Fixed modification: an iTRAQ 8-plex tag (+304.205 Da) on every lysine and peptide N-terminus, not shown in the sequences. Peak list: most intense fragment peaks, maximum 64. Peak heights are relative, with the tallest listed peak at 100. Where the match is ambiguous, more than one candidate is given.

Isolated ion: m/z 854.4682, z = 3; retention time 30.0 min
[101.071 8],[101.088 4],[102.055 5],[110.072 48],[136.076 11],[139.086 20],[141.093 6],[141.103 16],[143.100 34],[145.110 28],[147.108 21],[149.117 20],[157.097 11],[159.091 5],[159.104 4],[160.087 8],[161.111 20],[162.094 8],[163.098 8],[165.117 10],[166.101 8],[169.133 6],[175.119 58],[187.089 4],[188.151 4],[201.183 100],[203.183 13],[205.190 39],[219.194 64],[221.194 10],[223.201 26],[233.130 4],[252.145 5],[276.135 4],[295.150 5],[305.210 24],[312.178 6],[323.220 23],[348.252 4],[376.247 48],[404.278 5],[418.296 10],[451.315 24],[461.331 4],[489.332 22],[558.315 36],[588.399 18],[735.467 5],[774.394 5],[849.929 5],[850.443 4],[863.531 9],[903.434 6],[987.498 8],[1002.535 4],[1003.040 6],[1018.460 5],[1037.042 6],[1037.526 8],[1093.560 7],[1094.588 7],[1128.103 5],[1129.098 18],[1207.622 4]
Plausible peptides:
#1 ALVFQPVSQLRDETDFVHR (0.90)
Mods: only the fixed ones | Elemental formula: C108[13C]7H181N32[15N]O33 | Precursor error: +4.8 ppm | Share of listed intensity explained: 36% | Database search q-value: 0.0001 | Protein: Phosphofructokinase domain-containing protein (A0A3Q1G0C7) | Species: Acanthochromis polyacanthus | Precursor neutral mass: 2560.383 Da | Order taken from the database: P6-R11, T14-D15, F16-V17
Peaks accounted for: 101.071 (imm(Q)), 102.055 (imm(E)), 110.072 (imm(H)), 175.119 (y1), 295.150 (y2-NH3), 305.210 (tag ion), 312.178 (y2), 348.252 (a1), 376.247 (b1), 461.331 (a2), 489.332 (b2), 558.315 (y4), 588.399 (b3), 735.467 (b4), 774.394 (y6), 849.929 (y14²⁺), 863.531 (b5), 903.434 (y7), 987.498 (y16²⁺), 1002.535 (b15²⁺), 1003.040 (b15²⁺+i), 1018.460 (y8), 1037.042 (y17²⁺), 1093.560 (y18²⁺)

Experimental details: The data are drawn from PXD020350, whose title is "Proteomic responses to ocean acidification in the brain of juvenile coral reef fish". The origin of the sample is Acanthochromis polyacanthus. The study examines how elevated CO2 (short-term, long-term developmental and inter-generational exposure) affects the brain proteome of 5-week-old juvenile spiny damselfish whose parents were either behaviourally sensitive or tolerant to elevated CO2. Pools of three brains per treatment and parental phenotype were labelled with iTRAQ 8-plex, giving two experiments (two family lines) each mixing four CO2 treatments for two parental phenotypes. Experimental condition: material: whole brain; time: juvenile, 5 weeks old; extract: protein, tryptic peptides, SCX fractionated; mixed channels: control and elevated CO2 (short-term, long-term, inter-generational) for sensitive and tolerant parental phenotypes. Cleavage enzyme: trypsin. Tandem mass spectra were obtained on Q Exactive HF.